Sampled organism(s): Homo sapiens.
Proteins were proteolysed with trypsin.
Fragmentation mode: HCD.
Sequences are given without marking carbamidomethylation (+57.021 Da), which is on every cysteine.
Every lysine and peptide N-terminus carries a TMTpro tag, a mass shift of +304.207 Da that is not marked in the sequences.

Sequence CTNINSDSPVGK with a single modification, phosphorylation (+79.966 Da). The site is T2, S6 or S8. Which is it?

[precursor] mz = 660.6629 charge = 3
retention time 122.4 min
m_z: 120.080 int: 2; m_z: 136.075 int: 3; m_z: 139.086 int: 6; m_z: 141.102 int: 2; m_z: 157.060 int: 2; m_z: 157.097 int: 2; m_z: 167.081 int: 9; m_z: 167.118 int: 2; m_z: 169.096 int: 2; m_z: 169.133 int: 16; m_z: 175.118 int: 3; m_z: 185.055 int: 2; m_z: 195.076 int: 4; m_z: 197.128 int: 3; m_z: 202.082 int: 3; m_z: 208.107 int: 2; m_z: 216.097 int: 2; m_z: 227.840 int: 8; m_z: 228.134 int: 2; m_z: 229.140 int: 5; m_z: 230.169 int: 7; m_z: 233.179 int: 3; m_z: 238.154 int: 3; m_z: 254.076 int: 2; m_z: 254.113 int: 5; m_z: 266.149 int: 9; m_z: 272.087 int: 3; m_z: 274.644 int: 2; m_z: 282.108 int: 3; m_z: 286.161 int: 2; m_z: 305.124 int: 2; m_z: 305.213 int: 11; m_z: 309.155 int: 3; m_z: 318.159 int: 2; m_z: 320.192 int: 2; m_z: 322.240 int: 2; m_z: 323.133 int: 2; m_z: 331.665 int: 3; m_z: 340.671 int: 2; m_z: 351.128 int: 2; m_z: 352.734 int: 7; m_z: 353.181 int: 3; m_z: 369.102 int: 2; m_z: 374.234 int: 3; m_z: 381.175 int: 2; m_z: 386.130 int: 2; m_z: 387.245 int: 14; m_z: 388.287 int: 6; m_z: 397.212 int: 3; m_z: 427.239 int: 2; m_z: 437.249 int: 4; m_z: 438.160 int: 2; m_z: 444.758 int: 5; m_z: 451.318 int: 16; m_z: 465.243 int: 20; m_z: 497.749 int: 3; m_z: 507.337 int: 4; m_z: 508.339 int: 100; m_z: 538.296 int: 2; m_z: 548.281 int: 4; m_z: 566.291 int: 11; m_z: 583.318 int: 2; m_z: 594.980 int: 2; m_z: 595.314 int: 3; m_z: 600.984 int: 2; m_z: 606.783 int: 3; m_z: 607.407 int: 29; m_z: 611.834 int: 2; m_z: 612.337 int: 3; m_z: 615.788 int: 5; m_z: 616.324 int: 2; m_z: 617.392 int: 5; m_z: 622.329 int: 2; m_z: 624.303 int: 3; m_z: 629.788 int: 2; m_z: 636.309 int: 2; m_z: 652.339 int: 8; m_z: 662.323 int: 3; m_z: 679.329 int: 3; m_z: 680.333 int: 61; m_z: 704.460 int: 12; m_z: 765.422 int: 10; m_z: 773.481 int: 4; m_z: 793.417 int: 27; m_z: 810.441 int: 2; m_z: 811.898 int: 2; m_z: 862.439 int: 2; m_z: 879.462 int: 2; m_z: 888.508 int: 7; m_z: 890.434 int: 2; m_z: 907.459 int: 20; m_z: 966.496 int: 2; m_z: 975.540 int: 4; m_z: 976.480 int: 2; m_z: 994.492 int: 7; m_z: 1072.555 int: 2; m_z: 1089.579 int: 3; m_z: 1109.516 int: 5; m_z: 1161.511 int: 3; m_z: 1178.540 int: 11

The position is S8, as in CTNINSDS[Phospho]PVGK. Placement on S8 fits b6 at 994.492 and b7 at 1109.516; placement on S6 does not. There is a fit between b3 at 680.333, b4 at 793.417 and b5 at 907.459 and S8, and none between b3 at 680.333, b4 at 793.417 and b5 at 907.459 and T2.

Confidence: very strong, 99%
Fragment annotation: {"int(VG)": 157.10, "int(PV-CO)": 169.13, "int(PV)": 197.13, "int(NS)": 202.08, "int(TN)": 216.10, "int(NI)": 228.13, "cleaved tag": 305.21, "y4++": 352.73, "y5-H3PO4++": 387.25, "a1": 437.25, "y6-H3PO4++": 444.76, "y1": 451.32, "b1": 465.24, "y2": 508.34, "a2": 538.30, "b2-H2O": 548.28, "b2": 566.29, "y3": 607.41, "a3": 652.34, "b3-H2O": 662.32, "b3": 680.33, "y4": 704.46, "a4": 765.42, "y5-H3PO4": 773.48, "b4": 793.42, "a5": 879.46, "y6-H3PO4": 888.51, "b5-NH3": 890.43, "b5": 907.46, "a6": 966.50, "y7-H3PO4": 975.54, "b6-H2O": 976.48, "b6": 994.49, "y8-H3PO4": 1089.58, "b7": 1109.52, "b8-H3PO4": 1178.54}